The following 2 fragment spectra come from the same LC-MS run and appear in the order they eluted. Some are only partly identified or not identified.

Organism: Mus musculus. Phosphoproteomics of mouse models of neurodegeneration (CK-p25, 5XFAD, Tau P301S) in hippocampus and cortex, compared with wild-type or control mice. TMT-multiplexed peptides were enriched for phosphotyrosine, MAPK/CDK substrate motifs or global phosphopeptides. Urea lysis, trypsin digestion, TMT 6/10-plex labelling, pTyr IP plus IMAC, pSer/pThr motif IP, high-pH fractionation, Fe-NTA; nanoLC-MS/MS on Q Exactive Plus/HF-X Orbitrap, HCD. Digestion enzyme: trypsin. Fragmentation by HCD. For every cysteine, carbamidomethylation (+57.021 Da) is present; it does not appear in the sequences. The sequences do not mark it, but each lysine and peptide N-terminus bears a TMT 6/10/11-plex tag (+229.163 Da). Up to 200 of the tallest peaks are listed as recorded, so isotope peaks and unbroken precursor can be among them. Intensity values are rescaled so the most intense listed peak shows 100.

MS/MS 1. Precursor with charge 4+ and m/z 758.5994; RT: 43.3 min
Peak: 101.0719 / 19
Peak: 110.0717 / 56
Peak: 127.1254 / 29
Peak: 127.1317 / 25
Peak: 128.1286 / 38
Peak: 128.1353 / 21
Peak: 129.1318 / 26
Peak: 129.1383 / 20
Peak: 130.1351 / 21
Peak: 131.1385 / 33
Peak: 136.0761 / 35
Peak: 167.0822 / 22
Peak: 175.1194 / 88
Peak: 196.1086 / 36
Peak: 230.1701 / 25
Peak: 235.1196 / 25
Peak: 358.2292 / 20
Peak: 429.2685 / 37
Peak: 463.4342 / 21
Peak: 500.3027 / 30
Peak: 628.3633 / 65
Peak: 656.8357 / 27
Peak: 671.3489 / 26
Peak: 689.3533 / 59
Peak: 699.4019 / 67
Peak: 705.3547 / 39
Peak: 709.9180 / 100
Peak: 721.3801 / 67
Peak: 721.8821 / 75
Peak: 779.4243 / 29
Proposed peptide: QAAQATGS(ph)PHTS(ph)PTHGGGRPM(ox)PMPVR
Match confidence: 0.20
Close rivals: QAAQAT(ph)GS(ph)PHTSPTHGGGRPMPM(ox)PVR, probability 0.10; QAAQAT(ph)GS(ph)PHTSPTHGGGRPM(ox)PMPVR, probability 0.05; QAAQATGS(ph)PHT(ph)SPTHGGGRPM(ox)PMPVR, probability 0.05
Annotation (top candidate):
m/z 175.1194: y1
m/z 699.4019: b5
m/z 628.3633: b4
m/z 110.0717: imm(H)
m/z 128.1286: reporter
m/z 429.2685: b2
m/z 131.1385: reporter
m/z 500.3027: b3
m/z 779.4243: y7-64
m/z 127.1254: reporter
m/z 129.1318: reporter
m/z 127.1317: reporter
m/z 230.1701: intact tag
m/z 128.1353: reporter
m/z 130.1351: reporter
m/z 358.2292: b1
m/z 129.1383: reporter
m/z 101.0719: imm(Q)

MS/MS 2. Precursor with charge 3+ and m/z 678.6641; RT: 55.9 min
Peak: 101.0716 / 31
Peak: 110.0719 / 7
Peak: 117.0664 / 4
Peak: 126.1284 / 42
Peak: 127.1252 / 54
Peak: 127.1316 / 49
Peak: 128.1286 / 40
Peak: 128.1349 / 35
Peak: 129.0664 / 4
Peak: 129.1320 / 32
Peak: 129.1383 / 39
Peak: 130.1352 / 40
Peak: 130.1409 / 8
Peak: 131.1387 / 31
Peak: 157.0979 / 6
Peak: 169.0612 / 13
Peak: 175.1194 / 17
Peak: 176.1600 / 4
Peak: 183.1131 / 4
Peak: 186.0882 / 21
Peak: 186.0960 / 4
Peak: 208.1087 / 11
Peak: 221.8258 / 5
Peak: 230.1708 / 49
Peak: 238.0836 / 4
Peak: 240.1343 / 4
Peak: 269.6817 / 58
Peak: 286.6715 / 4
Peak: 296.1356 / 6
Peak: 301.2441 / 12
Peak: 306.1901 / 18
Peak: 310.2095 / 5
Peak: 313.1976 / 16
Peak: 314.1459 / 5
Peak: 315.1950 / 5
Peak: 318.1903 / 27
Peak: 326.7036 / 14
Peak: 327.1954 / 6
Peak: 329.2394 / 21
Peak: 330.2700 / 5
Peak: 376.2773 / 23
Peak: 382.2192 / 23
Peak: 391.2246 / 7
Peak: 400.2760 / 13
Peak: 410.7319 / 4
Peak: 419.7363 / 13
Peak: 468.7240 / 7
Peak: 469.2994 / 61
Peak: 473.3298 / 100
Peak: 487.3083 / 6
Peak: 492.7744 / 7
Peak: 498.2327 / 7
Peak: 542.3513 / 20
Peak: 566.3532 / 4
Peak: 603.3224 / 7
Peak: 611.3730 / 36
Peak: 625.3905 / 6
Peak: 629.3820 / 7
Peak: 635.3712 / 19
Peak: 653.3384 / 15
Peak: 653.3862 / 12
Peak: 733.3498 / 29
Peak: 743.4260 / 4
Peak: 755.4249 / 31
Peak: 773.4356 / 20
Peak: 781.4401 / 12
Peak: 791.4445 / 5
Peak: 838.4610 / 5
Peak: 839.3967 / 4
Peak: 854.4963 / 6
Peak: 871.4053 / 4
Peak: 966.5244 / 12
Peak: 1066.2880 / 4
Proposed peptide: VAS(ph)PSQGQVGSSS(ph)PK
Match confidence: 0.80
Close rivals: VASPS(ph)QGQVGSSS(ph)PK, probability 0.10
Annotation (top candidate):
m/z 473.3298: y2
m/z 469.2994: b3-98
m/z 127.1252: reporter
m/z 127.1316: reporter
m/z 230.1708: intact tag
m/z 126.1284: reporter
m/z 128.1286: reporter
m/z 130.1352: reporter
m/z 129.1383: reporter
m/z 128.1349: reporter
m/z 129.1320: reporter
m/z 101.0716: imm(Q)
m/z 131.1387: reporter
m/z 733.3498: b5-18
m/z 376.2773: y1
m/z 329.2394: b1
m/z 542.3513: y3-98
m/z 773.4356: y6-98
m/z 400.2760: b2
m/z 301.2441: a1
m/z 781.4401: b6-98
m/z 653.3862: b5-98
m/z 966.5244: b8-98
m/z 130.1409: reporter
m/z 629.3820: y4-98
m/z 498.2327: internal PSQGQ
m/z 838.4610: b7-98
m/z 314.1459: internal QGQ
m/z 315.1950: y4-98(2+)
m/z 871.4053: y6
m/z 566.3532: b4-98